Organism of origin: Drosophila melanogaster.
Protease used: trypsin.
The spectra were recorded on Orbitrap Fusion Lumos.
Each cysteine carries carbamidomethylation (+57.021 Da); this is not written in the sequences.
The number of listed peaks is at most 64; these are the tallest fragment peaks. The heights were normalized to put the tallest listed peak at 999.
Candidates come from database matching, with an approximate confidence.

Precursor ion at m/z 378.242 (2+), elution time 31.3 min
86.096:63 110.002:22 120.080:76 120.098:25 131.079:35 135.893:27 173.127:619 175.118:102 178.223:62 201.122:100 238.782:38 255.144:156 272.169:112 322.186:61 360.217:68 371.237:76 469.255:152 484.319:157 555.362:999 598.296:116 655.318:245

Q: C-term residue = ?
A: The residue is arginine (R).

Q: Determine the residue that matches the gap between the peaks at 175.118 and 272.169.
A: Taking the difference yields 97.051, in agreement with proline (P), residue mass 97.053.

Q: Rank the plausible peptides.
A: SIALVPR, probability 95%

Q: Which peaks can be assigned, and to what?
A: 555.362 -> y_5, 173.127 -> a_2, 255.144 -> y_2-NH3, 272.169 -> y_2, 175.118 -> y_1, 201.122 -> b_2, 371.237 -> y_3, 86.096 -> imm L/I

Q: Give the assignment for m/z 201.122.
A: Peak at m/z 201.122, assigned b_2: the first 2 residues (SI), charge 1+.

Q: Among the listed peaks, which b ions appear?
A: b2.